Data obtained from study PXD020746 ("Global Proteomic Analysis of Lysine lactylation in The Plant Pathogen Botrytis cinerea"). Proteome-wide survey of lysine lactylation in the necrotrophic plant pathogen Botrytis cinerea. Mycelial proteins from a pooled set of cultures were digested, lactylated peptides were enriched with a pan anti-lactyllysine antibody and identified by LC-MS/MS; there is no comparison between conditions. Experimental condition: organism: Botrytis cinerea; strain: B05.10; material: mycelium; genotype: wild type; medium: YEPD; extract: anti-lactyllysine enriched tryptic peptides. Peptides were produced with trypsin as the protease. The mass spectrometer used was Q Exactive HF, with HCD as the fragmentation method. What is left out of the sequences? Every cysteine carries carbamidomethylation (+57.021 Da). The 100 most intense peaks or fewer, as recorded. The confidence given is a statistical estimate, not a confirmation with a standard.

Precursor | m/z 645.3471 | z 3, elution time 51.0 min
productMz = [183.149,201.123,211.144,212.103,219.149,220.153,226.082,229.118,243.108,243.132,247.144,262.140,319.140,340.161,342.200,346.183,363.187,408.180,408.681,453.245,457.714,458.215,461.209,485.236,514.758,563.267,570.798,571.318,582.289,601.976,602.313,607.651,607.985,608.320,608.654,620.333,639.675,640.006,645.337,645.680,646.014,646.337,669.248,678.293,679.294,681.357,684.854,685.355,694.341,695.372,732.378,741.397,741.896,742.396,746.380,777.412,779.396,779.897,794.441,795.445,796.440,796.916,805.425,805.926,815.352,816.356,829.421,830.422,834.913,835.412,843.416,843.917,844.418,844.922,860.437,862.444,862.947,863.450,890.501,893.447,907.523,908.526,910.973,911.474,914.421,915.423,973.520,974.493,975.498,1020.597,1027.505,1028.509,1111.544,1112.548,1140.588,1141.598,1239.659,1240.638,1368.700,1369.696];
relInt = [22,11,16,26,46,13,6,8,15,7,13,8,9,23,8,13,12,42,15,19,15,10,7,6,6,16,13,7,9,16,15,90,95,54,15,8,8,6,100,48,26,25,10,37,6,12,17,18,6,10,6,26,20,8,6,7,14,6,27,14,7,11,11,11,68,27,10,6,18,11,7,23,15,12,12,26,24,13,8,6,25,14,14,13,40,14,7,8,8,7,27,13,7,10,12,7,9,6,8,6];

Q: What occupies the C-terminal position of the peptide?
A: Lysine, i.e. K.

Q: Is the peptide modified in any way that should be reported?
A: No reportable modification.

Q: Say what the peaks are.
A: [(262.140, "y2"), (363.187, "y3"), (563.267, "y5"), (678.293, "y6"), (815.352, "y7"), (408.180, "y7^2"), (914.421, "y8"), (457.714, "y8^2"), (1027.505, "y9"), (1140.588, "y10"), (570.798, "y10^2"), (1239.659, "y11"), (620.333, "y11^2"), (1368.700, "y12"), (684.854, "y12^2"), (741.397, "y13^2"), (805.425, "y14^2"), (862.444, "y15^2"), (910.973, "y16^2"), (607.651, "y16^3"), (211.144, "b2"), (453.245, "b4"), (695.372, "b6"), (794.441, "b7"), (907.523, "b8"), (796.916, "y14-NH3^2"), (777.412, "b7-NH3"), (890.501, "b8-NH3"), (183.149, "a2"), (639.675, "parent-NH3^3"), (201.123, "EV-CO internal"), (212.103, "PN internal"), (229.118, "EV internal"), (243.108, "NQ internal"), (243.132, "LE internal"), (340.161, "PNQ internal"), (342.200, "LEV internal"), (485.236, "NQLE internal"), (582.289, "PNQLE internal"), (681.357, "PNQLEV internal"), (408.681, "y7^2 iso1"), (458.215, "y8^2 iso1"), (607.985, "y16^3 iso1"), (608.320, "y16^3 iso2"), (608.654, "y16^3 iso3"), (640.006, "parent-NH3^3 iso1"), (679.294, "y6 iso1"), (685.355, "y12^2 iso1"), (741.896, "y13^2 iso1"), (742.396, "y13^2 iso2"), (795.445, "b7 iso1"), (805.926, "y14^2 iso1"), (816.356, "y7 iso1"), (862.947, "y15^2 iso1"), (863.450, "y15^2 iso2"), (908.526, "b8 iso1"), (911.474, "y16^2 iso1"), (915.423, "y8 iso1"), (1028.509, "y9 iso1"), (1141.598, "y10 iso1"), (1369.696, "y12 iso1")]

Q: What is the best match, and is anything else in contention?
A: LPNQLEVLLVHDAETDK, almost certain